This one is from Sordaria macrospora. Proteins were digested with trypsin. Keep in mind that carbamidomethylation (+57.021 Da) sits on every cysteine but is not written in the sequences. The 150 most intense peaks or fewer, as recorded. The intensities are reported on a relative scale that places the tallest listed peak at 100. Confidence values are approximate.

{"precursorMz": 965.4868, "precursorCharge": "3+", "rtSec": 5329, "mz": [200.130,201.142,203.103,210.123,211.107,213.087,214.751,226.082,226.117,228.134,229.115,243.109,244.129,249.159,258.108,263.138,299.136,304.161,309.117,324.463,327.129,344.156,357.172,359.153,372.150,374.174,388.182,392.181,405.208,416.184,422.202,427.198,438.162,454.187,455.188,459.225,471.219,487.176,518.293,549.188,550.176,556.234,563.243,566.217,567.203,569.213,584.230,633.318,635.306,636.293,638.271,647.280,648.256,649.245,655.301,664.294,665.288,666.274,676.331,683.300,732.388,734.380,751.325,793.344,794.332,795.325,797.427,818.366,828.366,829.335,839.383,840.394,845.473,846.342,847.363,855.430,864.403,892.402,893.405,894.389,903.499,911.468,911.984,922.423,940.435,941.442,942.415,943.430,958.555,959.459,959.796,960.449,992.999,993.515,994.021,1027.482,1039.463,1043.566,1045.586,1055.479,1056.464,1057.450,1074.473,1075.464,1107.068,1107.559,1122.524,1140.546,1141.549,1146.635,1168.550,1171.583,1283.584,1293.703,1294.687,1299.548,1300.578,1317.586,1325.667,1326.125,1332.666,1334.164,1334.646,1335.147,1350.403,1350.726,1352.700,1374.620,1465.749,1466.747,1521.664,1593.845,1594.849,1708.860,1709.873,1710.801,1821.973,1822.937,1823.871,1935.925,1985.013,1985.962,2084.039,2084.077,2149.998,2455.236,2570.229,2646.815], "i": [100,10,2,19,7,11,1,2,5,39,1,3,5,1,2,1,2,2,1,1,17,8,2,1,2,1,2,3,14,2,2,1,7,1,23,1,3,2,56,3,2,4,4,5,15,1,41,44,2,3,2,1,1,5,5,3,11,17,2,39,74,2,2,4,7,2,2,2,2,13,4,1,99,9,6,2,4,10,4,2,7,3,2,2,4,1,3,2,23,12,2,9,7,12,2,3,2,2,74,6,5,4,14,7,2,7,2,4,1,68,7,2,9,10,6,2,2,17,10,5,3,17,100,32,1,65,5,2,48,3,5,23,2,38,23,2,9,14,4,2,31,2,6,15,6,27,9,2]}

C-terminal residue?
Residue: arginine (R).

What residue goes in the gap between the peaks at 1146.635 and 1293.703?
Measured gap 147.068 versus residue mass 147.068: a match to phenylalanine (F).

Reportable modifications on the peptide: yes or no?
No.

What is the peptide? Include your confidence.
QVPDNQEVYIDKDGFTSIIVDITER, probability 98%

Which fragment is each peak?
210.123: b2-H2O
211.107: b2-NH3
213.087: int(PD)
228.134: b2
243.109: int(NQ)
244.129: int(DK)
258.108: int(QE)
263.138: int(VY)
304.161: y2
327.129: int(PDN)
359.153: int(DKD)
372.150: int(NQE)
388.182: y3-NH3
392.181: int(EVY)
405.208: y3
422.202: b4-H2O
455.188: int(PDNQ)
471.219: int(NQEV)
487.176: int(DNQE)
518.293: y4
584.230: int(PDNQE)
633.318: y5
664.294: b6-H2O
665.288: b6-NH3
683.300: int(PDNQEV)
732.388: y6
793.344: b7-H2O
794.332: b7-NH3
797.427: y14++
845.473: y7
892.402: b8-H2O
893.405: b8-H2O isotope
911.468: y16++
958.555: y8
960.449: b17-NH3++
992.999: y17++
1045.586: y9
1055.479: b9-H2O
1056.464: b9-NH3
1107.068: y19++
1146.635: y10
1168.550: b10-H2O
1283.584: b11-H2O
1293.703: y11
1334.164: y23++
1350.726: y12
1465.749: y13
1466.747: y13 isotope
1593.845: y14
1594.849: y14 isotope
1708.860: y15
1709.873: y15 isotope
1821.973: y16
1985.013: y17
2084.077: y18
2455.236: y21
2570.229: y22

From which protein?
Ran guanine nucleotide release factor (SMACR_05916, A0A8S8ZTW3), residues 30 to 54.

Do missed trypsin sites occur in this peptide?
Yes; the enzyme missed 1, after K12.

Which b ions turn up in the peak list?
b2.

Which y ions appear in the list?
y2, y3, y4, y5, y6, y7, y8, y9, y10, y11, y12, y13, y14, y15, y16, y17, y18, y19, y21, y22 and y23.